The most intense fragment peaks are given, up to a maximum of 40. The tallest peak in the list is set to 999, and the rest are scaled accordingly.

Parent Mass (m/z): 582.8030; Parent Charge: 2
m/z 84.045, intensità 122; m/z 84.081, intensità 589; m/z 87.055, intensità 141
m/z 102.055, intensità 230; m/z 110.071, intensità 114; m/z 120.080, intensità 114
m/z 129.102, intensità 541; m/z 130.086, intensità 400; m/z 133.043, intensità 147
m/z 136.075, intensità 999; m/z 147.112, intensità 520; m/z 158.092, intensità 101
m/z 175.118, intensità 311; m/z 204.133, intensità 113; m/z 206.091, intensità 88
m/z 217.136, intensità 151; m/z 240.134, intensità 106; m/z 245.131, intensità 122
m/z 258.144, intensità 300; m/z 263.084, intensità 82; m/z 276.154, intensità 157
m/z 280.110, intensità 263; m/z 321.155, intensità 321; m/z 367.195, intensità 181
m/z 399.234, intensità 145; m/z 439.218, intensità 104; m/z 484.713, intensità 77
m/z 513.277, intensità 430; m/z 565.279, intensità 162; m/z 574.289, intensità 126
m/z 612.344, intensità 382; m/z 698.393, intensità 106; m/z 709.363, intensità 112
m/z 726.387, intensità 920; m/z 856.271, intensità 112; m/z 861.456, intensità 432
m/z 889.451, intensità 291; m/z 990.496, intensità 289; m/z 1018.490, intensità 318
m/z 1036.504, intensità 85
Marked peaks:
147.112: y1
276.154: y2
439.218: y3
399.234: b3
513.277: b4
612.344: b5
726.387: b6
889.451: b7
1018.490: b8
129.102: y1-H2O
130.086: y1-NH3
258.144: y2-H2O
709.363: b6-NH3
698.393: a6
861.456: a7
990.496: a8
574.289: precursor-NH3++
84.045: immonium E-H2O
84.081: immonium K-NH3
87.055: immonium N
102.055: immonium E
136.075: immonium Y
Top hit: RLENVNYEK
Match confidence: 0.99
Precursor error: -1.7 ppm
Share of listed intensity explained: 74%
Cleavages seen: 6 of 8
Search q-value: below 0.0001
From protein: glutamine--fructose-6-phosphate transaminase (isomerizing) (MEDL_32506, A0A8S3SJS4)
Residues: 44-52
Organism: Mytilus edulis
Neutral mass: 1163.591 Da

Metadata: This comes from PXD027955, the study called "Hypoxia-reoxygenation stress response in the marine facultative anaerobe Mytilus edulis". This sample is of Mytilus edulis origin. Recorded for this sample: material: digestive gland mitochondria; extract: phosphoprotein enrichment; treatment: hypoxia-reoxygenation (10 min anoxia, 15 min reoxygenation). Digestion was done with trypsin. MS/MS acquired on Q Exactive.